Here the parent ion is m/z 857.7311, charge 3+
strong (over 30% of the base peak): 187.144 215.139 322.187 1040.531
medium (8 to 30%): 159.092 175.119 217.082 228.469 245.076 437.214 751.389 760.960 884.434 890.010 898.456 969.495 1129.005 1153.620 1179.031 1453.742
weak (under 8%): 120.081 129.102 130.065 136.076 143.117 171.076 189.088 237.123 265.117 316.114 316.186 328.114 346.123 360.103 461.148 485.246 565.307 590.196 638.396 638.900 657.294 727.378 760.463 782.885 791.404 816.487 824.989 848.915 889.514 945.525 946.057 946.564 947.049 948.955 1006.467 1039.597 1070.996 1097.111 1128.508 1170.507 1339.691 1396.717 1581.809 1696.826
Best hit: TLTDEDEADQGGWLAAFWKDFR
How sure: 99%
Mods: none | Chemical formula: C116H163N29O38 | Monoisotopic mass: 2570.1714 Da | Matched intensity: 80% | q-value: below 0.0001 | Source protein: RNA cytidine acetyltransferase (NAT10, Q9H0A0) | Residues: 751-772 | Taxon: Homo sapiens
Matched peaks:
* 120.081 = imm. F
* 159.092 = imm. W
* 175.119 = y1
* 187.144 = a2
* 189.088 = internal TD-CO
* 215.139 = b2
* 217.082 = internal TD
* 245.076 = internal DE
* 316.114 = internal DEA
* 316.186 = b3
* 322.187 = y2
* 328.114 = internal TDE-H2O
* 346.123 = internal TDE
* 360.103 = internal DED
* 437.214 = y3
* 461.148 = internal TDED
* 485.246 = y7++
* 565.307 = y4
* 727.378 = y12++
* 751.389 = y5
* 782.885 = y13-NH3++
* 791.404 = y13++
* 848.915 = y14++
* 884.434 = y15++
* 898.456 = y6
* 948.955 = y16++
* 969.495 = y7
* 1006.467 = y17++
* 1040.531 = y8
* 1070.996 = y18++
* 1128.508 = y19++
* 1129.005 = y19++ isotope
* 1153.620 = y9
* 1170.507 = y20-NH3++
* 1179.031 = y20++
* 1339.691 = y10
* 1396.717 = y11
* 1453.742 = y12
* 1581.809 = y13
* 1696.826 = y14

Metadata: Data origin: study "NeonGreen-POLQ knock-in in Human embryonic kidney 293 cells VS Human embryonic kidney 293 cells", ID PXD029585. The sample was taken from Homo sapiens. Recorded for this sample: strain: HEK-293T; material: nuclear extract; extract: mNeonGreen-Trap immunoprecipitation. Cleavage enzyme: trypsin. These are HCD spectra acquired on Orbitrap Exploris 480.